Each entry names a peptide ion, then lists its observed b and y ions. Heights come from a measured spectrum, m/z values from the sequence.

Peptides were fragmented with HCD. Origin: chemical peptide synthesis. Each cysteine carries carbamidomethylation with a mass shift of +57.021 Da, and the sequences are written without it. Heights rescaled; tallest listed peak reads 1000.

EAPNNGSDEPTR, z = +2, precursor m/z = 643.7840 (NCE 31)
175.119; 18 <y1>
201.087; 38 <b2>
373.219; 135 <y3>
502.262; 67 <y4>
526.226; 43 <b5>
543.744; 1000 <y10++>
579.263; 41 <y11++>
617.289; 50 <y5>
704.321; 46 <y6>
761.342; 156 <y7>
875.385; 133 <y8>
989.428; 85 <y9>
1086.481; 83 <y10>

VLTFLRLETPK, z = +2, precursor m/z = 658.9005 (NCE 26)
147.113; 142 <y1>
213.160; 287 <b2>
244.166; 954 <y2>
314.207; 38 <b3>
345.213; 381 <y3>
552.824; 369 <y9++>
587.340; 39 <y5>
609.366; 248 <y10++>
730.461; 32 <b6>
743.441; 41 <y6>
843.545; 33 <b7>
856.525; 133 <y7>
972.588; 487 <b8>
1003.594; 156 <y8>
1073.635; 1000 <b9>
1104.641; 444 <y9>

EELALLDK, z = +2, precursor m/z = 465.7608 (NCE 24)
147.113; 108 <y1>
244.658; 3 <y4++>
259.092; 181 <b2>
262.140; 365 <y2>
280.176; 10 <y5++>
336.718; 234 <y6++>
372.177; 22 <b3>
375.224; 712 <y3>
443.214; 14 <b4>
488.308; 939 <y4>
556.298; 4 <b5>
559.345; 1000 <y5>
672.429; 656 <y6>
801.472; 47 <y7>

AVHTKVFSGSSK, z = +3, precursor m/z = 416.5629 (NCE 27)
147.113; 277 <y1>
171.113; 237 <b2>
234.145; 149 <y2>
306.653; 136 <y6++>
308.172; 197 <b3>
318.695; 42 <b6++>
321.177; 37 <y3>
378.198; 159 <y4>
409.219; 198 <b4>
420.235; 33 <y8++>
464.256; 34 <b9++>
465.230; 664 <y5>
470.759; 258 <y9++>
507.772; 98 <b10++>
537.314; 43 <b5>
539.288; 1000 <y10++>
612.299; 485 <y6>
636.383; 53 <b6>
711.367; 247 <y7>
839.462; 167 <y8>
940.510; 93 <y9>

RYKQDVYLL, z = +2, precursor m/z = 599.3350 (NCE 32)
132.102; 128 <y1>
245.186; 469 <y2>
320.172; 114 <b2>
346.180; 248 <b5++>
395.714; 273 <b6++>
448.267; 128 <b3>
477.246; 310 <b7++>
533.788; 164 <b8++>
576.325; 222 <b4>
691.352; 1000 <b5>
790.421; 596 <b6>
953.484; 921 <b7>
1066.568; 141 <b8>

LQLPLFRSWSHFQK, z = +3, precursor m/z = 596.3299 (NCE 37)
147.113; 273 <y1>
242.150; 1000 <b2>
275.171; 152 <y2>
355.234; 95 <b3>
422.240; 194 <y3>
559.299; 51 <y4>
611.809; 42 <y9++>
646.331; 46 <y5>
668.352; 55 <y10++>
716.878; 531 <y11++>
773.420; 366 <y12++>
1222.612; 44 <y9>